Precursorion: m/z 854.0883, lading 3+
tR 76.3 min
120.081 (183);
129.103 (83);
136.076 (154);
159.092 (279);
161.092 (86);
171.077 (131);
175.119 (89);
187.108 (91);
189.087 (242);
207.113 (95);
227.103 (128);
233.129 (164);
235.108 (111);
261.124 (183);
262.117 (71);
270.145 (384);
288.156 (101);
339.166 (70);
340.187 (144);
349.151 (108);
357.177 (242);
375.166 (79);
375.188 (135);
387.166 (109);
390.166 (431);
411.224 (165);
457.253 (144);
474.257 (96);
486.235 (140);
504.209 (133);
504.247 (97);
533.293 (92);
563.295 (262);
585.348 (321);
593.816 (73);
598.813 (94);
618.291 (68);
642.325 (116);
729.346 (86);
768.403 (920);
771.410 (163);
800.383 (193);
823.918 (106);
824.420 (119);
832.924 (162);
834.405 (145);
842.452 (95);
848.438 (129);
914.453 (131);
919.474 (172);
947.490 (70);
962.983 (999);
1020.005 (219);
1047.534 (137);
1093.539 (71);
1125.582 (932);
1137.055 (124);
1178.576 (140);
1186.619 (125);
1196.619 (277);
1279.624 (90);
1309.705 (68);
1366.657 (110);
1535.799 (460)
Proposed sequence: STVSFNPYEPELAPWAADKGPQR
Est. probability: 0.99
Precursor mass error: +1.4 ppm
Explained intensity: 82%
Backbone bonds with an ion: 16 of 22
From protein: Tyrosine-protein kinase SYK (SYK, P43405)
Position in protein: 316-338
Measured neutral mass: 2559.243 Da
Order not shown by the fragments: S1-T2, P10-E11, P14-W15, A17-D18, G20-Q22
Peak identities: 120.081 is immonium F, 136.076 is immonium Y, 159.092 is immonium W, 161.092 is a2, 171.077 is b2-H2O, 175.119 is y1, 187.108 is internal VS, 189.087 is b2, 207.113 is internal SF-CO, 227.103 is internal EP, 233.129 is internal PY-CO, 235.108 is internal SF, 261.124 is internal PY, 262.117 is internal FN, 270.145 is b3-H2O, 288.156 is b3, 340.187 is internal PEL, 349.151 is internal SFN, 357.177 is b4-H2O, 375.166 is internal NPY, 375.188 is b4, 390.166 is internal PYE, 411.224 is internal PELA, 457.253 is y4, 504.209 is internal NPYE, 504.247 is b5-H2O, 563.295 is y10++, 585.348 is y5, 598.813 is y11++, 618.291 is b6-H2O, 729.346 is internal PYEPEL, 768.403 is y14++, 771.410 is y7, 823.918 is y15-H2O++, 824.420 is y15-H2O++ M+1, 832.924 is y15++, 842.452 is y8, 914.453 is y16++, 962.983 is y17++, 1020.005 is y18++, 1093.539 is y19++, 1125.582 is y10, 1137.055 is y20++, 1196.619 is y11, 1309.705 is y12, 1535.799 is y14
Likely interfering peptide: VGWSTMQASLDLGTDK/2 at m/z 854.91, with 533.293 is y5, 848.438 is y8, 919.474 is y9, 1047.534 is y10, 1178.576 is y11, 1279.624 is y12, 1366.657 is y13

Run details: Sample: Homo sapiens. Conditions of this sample: material: bladder tissue; method: LC-MS/MS, Q Exactive HF. Fragmentation | HCD.